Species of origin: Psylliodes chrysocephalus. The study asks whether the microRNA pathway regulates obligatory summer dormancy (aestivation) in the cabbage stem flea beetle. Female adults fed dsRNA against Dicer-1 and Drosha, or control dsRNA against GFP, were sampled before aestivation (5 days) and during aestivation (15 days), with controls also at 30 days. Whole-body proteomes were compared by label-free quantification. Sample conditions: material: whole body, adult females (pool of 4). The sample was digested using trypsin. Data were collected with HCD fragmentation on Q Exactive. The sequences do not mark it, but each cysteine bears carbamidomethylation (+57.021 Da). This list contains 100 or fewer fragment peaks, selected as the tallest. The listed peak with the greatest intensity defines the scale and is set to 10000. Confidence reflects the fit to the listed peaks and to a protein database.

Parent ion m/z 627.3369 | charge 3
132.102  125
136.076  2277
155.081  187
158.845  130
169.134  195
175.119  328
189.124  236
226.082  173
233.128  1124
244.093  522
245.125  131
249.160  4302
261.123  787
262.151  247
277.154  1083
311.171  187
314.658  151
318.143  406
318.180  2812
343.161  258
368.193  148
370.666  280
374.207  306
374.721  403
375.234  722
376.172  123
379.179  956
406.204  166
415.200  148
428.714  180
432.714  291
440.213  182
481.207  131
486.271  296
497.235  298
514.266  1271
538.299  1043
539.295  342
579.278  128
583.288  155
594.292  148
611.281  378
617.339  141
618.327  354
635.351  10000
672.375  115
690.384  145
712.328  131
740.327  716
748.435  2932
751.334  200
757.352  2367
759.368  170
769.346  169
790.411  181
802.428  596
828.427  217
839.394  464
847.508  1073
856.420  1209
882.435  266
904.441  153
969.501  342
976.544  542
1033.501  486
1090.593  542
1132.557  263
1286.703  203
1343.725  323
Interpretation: YIPYGPVNEVLPYLSR (high, 99%)
Modified residues: none; Molecular formula: C90H134N20O24; Calculated monoisotopic mass: 1878.9880 Da; Error: +0.5 ppm; Share of listed intensity explained: 77%; Bond coverage: 13 of 15; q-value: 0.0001; Protein: Proline dehydrogenase (PSYICH_LOCUS14308, A0A9P0D8L2); Protein's organism: Psylliodes chrysocephalus; Measured neutral mass: 1878.989 Da; Order taken from the database: Y1-I2, P6-V7
Fragment matches:
136.076: imm. Y
155.081: internal GP
175.119: y1
226.082: internal NE-H2O
233.128: internal PY-CO
244.093: internal NE
245.125: y2-NH3
249.160: a2
261.123: internal PY
262.151: y2
277.154: b2
311.171: internal PVN
318.143: internal PYG
318.180: y5 2+
343.161: internal VNE
368.193: internal GPVN
374.207: b3
374.721: y6 2+
375.234: y3
415.200: internal PYGP
440.213: internal PVNE
514.266: internal PYGPV
538.299: y4
594.292: b5
617.339: y5-H2O
618.327: y5-NH3
635.351: y5
672.375: y12 2+
748.435: y6
790.411: b7
802.428: y14 2+
847.508: y7
976.544: y8
1033.501: b9
1090.593: y9
1132.557: b10
1286.703: y11
1343.725: y12